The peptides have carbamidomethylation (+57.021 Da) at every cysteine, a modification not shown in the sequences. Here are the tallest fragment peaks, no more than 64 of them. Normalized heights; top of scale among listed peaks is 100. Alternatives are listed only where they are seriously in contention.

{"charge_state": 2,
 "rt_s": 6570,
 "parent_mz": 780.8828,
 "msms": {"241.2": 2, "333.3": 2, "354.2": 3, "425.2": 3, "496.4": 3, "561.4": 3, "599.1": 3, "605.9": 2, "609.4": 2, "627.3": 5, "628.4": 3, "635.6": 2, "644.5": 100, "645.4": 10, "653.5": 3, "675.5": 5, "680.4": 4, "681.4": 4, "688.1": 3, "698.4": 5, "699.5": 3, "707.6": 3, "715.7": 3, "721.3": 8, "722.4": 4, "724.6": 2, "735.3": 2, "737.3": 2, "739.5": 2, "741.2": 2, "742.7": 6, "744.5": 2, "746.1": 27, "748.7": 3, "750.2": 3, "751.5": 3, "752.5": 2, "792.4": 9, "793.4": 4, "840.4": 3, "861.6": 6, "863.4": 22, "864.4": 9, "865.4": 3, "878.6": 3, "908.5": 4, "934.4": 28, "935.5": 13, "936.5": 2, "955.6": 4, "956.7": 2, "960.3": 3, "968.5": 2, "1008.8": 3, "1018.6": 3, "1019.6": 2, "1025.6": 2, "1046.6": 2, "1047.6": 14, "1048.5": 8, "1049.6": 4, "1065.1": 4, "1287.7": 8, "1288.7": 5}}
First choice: WSPE[Methyl]LAAACEVWK - 90%
Formula: C72H105N17O20S
Precursor error: +4.4 ppm
Explained intensity: 61%
Source protein: Ribulose bisphosphate carboxylase large chain (rbcL, O03042)
Position in protein: 451-463
Protein's organism: Arabidopsis thaliana
Precursor neutral mass: 1559.751 Da
Fragment ions: 333.3 -> y2 | 561.4 -> y4 | 609.4 -> b5-H2O | 627.3 -> b5 | 644.5 -> y11++ | 680.4 -> b6-H2O | 698.4 -> b6 | 721.3 -> y5 | 722.4 -> y5 isotope | 792.4 -> y6 | 793.4 -> y6 isotope | 840.4 -> b8 | 863.4 -> y7 | 864.4 -> y7 isotope | 934.4 -> y8 | 935.5 -> y8 isotope | 1047.6 -> y9 | 1048.5 -> y9 isotope | 1287.7 -> y11 | 1288.7 -> y11 isotope

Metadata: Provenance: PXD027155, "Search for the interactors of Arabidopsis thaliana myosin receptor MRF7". In terms of species, the sample is from Arabidopsis thaliana. Recorded for this sample: strain: Col-0; material: whole seedlings; genotype: overexpression of GFP-ΔMRF7 (lacking DUF593); treatment: GFP-Trap pull-down; time: 2 weeks; medium: half-strength MS agar; extract: GFP-Trap co-immunoprecipitate, in-gel trypsin digest. Digest: trypsin. Peptides were fragmented with CID and the spectra were recorded on LTQ Orbitrap Velos. Expect fragment mass errors of up to 0.5 m/z.